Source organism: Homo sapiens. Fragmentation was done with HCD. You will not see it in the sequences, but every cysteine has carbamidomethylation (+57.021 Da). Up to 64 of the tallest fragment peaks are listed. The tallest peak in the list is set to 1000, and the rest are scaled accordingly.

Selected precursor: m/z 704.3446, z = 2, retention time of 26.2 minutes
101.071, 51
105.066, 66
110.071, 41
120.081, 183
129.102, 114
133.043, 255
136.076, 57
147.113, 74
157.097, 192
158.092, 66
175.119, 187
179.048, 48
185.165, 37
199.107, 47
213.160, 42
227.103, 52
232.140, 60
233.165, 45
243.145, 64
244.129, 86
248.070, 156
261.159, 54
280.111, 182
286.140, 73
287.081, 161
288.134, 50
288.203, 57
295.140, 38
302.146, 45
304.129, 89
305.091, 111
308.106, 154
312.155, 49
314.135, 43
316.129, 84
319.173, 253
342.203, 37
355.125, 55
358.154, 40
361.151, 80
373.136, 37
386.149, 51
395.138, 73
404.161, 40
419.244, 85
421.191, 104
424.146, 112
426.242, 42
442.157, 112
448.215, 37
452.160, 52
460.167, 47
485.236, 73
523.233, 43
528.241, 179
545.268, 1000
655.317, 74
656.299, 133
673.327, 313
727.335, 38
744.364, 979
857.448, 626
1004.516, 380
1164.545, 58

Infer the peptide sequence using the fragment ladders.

Neutral mass 1406.675 Da (precursor m/z 704.3446, 2+).

For the y series, read from the C-terminus and start from water plus a proton (19.018):
y1 175.119: +156.101 = R
y2 232.140: +57.021 = G
y3 319.173: +87.033 = S
y4 448.215: +129.042 = E
y5 545.268: +97.053 = P
y6 673.327: +128.059 = Q
y7 744.364: +71.037 = A
y8 857.448: +113.084 = L/I
y9 1004.516: +147.068 = F
y10 1164.545: +160.029 = C(+57.02)
From the final y ion to the full peptide (MH+): 243.14 = a gap that may be D + K, or R + S (this step gives no order)

Reading the b ions from the N-terminus, with a proton (1.007) as the start:
b ion 157.097: +156.090 = a gap that may be R, or G + V (this step gives no order)
b ion 244.129: +87.032 = S
b ion 404.161: +160.032 = C(+57.02)

What the steps support is <156.090>SCFLAQPESGR; they leave the rest open. L stands for leucine or isoleucine, which have the same mass.

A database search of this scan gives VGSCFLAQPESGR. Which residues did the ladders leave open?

VG weighs 156.090, for the gap of 156.090.
Whole peptide: calculated 1406.661 Da, measured 1406.675.

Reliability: high, 99%
Peak annotations: y1 175.12, y2 232.14, y3 319.17, y4 448.22, y5 545.27, y6 673.33, y7 744.36, y8 857.45, y9 1004.52, y10 1164.55, b2 157.10, b3 244.13, b4 404.16, y1-NH3 158.09, y3-NH3 302.15, y5-NH3 528.24, y6-H2O 655.32, y6-NH3 656.30, y7-NH3 727.34, b4-H2O 386.15, a2 129.10, internal PE-CO 199.11, internal PE 227.10, internal FL-CO 233.17, internal SC 248.07, internal FL 261.16, internal CF-CO 280.11, internal GSC-H2O 287.08, internal GSC 305.09, internal CF 308.11, internal PES 314.14, internal SCF 395.14, internal CFL 421.19, internal GSCF 452.16, Imm-Q 101.07, Imm-F 120.08, Imm-C(cam) 133.04